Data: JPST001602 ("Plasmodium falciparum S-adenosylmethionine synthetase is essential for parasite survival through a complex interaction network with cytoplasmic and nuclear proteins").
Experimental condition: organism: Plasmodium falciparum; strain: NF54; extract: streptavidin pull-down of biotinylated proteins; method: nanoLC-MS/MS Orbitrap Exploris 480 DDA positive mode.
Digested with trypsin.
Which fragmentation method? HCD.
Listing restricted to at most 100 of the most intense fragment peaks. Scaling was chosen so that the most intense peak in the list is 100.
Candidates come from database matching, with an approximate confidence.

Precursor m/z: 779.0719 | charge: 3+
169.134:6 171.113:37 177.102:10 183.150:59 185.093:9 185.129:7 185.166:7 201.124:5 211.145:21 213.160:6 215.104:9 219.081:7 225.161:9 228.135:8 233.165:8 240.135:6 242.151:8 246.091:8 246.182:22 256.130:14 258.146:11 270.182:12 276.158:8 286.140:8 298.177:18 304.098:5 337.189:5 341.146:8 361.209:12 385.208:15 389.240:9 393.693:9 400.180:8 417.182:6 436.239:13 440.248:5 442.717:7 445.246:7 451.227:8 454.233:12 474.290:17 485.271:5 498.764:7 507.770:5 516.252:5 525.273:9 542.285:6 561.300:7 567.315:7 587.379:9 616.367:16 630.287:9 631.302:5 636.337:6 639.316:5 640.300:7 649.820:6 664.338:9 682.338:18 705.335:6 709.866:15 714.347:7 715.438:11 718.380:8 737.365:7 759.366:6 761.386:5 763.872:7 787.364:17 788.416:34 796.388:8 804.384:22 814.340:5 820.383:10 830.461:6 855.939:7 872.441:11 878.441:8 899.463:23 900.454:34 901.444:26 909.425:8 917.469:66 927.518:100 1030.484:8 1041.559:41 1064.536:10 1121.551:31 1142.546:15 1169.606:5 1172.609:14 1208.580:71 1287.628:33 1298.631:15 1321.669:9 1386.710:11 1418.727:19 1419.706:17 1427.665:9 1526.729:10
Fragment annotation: y2+ +EK = 276.158 | y3+ +I = 389.240 | y5+ +NL = 616.367 | y7+ +GD = 788.416 | y9+ +FE = 1064.536 | y10+ +G = 1121.551 | y11+ +S = 1208.580 | y12+ +I = 1321.669 | b5+ = 542.285 | b7+ +DF = 804.384 | b8+ +I = 917.469 | b9++ +P = 507.770 | b12++ +ISG = 636.337 | b13+ +F = 1418.727 | b13++ = 709.866 | y2-H2O+ = 258.146 | b5-NH3+ = 525.273 | b6-H2O+ = 639.316 | b6-NH3+ = 640.300 | b7-NH3+ = 787.364 | b7-H2O++ = 393.693 | b8-H2O+ = 899.463 | b8-NH3+ = 900.454 | b9-H2O++ = 498.764 | internal-PIS = 298.177
Suggested sequence: QADKVDFIPISGFEGDNLIEK - 99%
Precursor error: +8.4 ppm
Intensity explained: 34%
Cleavages seen: 12 of 20
Residues whose order the peaks leave open: Q1-V5, D6-F7, G15-D16, N17-L18, E20-K21